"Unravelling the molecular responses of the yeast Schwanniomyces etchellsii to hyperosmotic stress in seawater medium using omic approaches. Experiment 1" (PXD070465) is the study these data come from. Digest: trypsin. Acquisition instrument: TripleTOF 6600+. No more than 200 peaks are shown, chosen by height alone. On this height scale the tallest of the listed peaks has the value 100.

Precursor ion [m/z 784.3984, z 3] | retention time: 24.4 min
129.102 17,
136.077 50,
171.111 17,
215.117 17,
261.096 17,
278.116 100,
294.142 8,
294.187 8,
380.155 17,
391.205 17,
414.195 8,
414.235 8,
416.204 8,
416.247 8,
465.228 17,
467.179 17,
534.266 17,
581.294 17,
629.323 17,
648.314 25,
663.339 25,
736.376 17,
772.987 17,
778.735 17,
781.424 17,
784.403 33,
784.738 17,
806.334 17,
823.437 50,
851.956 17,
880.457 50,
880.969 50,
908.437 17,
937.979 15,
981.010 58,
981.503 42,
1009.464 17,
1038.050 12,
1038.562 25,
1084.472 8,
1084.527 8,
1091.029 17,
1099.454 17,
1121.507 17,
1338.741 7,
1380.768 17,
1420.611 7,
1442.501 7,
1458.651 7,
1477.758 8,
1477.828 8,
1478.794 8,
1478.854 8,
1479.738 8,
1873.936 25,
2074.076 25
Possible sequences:
1) YNLSNGGPAPESVTNKIFEVSK - probable, 90%
Modifications: none
Chemical formula: C104H163N27O35
Precursor mass error: -3.0 ppm
Intensity explained: 48%
Backbone bonds with an ion: 6 of 21
Observed mass: 2350.173 Da
Residues whose order the peaks leave open: Y1-N2, P8-K22
Peak identities: 278.116 [b2]; 981.010 [y19++]; 136.077 [immonium Y]; 823.437 [y15++]; 880.457 [y17++]; 981.503 [y19++ 13C]; 784.403 [parent+++]; 1873.936 [y18]; 2074.076 [y20]; 129.102 [y1-H2O]; 391.205 [b3]; 581.294 [int PAPESV]; 778.735 [parent-NH3+++]; 784.738 [parent+++ 13C]; 851.956 [y16++]